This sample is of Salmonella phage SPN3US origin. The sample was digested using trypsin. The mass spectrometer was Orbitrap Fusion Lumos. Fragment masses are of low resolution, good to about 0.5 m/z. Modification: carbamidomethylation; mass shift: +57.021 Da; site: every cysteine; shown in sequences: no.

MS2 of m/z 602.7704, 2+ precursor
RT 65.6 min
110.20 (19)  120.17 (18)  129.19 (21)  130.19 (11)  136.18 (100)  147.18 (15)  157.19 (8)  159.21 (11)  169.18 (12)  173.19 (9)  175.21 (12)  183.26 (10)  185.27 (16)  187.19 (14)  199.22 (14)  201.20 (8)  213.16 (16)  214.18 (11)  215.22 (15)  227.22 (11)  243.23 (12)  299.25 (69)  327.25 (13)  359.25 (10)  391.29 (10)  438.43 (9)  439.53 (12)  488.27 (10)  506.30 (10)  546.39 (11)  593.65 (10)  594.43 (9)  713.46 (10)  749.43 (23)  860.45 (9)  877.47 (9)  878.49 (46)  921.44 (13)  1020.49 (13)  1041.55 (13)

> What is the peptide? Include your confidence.
YYEGWDMLK 0.99

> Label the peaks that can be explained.
299.25 (a2), 878.49 (y7), 749.43 (y6), 129.19 (y1-H2O), 147.18 (y1), 327.25 (b2), 1041.55 (y8), 243.23 (y2-NH3), 159.21 (Imm-W), 391.29 (y3), 506.30 (y4), 860.45 (y7-H2O)

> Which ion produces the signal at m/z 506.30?
Ion y4 is the peak at m/z 506.30: the last 4 residues (DMLK), charge 1+.

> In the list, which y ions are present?
y1, y3, y4, y6, y7 and y8.

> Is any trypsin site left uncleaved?
None.

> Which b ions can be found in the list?
b2.